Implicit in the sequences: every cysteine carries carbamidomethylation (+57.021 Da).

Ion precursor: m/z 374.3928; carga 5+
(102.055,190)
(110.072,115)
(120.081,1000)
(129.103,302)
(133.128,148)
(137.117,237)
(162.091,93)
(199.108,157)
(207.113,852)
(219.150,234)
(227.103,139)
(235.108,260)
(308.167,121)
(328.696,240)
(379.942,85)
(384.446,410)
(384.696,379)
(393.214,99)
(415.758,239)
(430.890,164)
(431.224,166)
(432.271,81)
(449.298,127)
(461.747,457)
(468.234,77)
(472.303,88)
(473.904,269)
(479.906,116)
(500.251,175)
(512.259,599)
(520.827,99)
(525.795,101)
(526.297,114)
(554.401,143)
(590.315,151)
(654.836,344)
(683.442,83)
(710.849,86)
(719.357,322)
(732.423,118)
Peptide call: SFVPEEEKHEERVPR (99%)
Modified residues: none
Calculated mass: 1866.9224 Da
Explained intensity: 61%
Cleavages seen: 9 of 14
Organism: Homo sapiens
Measured neutral mass: 1866.928 Da
Order not shown by the fragments: S1-F2, E11-R15
Annotation:
(102.055,190) <imm. E>
(110.072,115) <imm. H>
(120.081,1000) <imm. F>
(129.103,302) <?>
(133.128,148) <?>
(137.117,237) <?>
(162.091,93) <?>
(199.108,157) <int. PE-CO>
(207.113,852) <a2>
(219.150,234) <?>
(227.103,139) <int. PE>
(235.108,260) <b2>
(308.167,121) <y7+++>
(328.696,240) <y5++>
(379.942,85) <?>
(384.446,410) <?>
(384.696,379) <?>
(393.214,99) <y6++>
(415.758,239) <?>
(430.890,164) <?>
(431.224,166) <b4>
(432.271,81) <?>
(449.298,127) <?>
(461.747,457) <y7++>
(468.234,77) <?>
(472.303,88) <?>
(473.904,269) <?>
(479.906,116) <y11+++>
(500.251,175) <?>
(512.259,599) <y12+++>
(520.827,99) <?>
(525.795,101) <y8++>
(526.297,114) <y8++ isotope>
(554.401,143) <?>
(590.315,151) <y9++>
(654.836,344) <y10++>
(683.442,83) <?>
(710.849,86) <y11-NH3++>
(719.357,322) <y11++>
(732.423,118) <?>

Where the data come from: Organism: Homo sapiens. Digestion: trypsin. How were the ions fragmented? By HCD.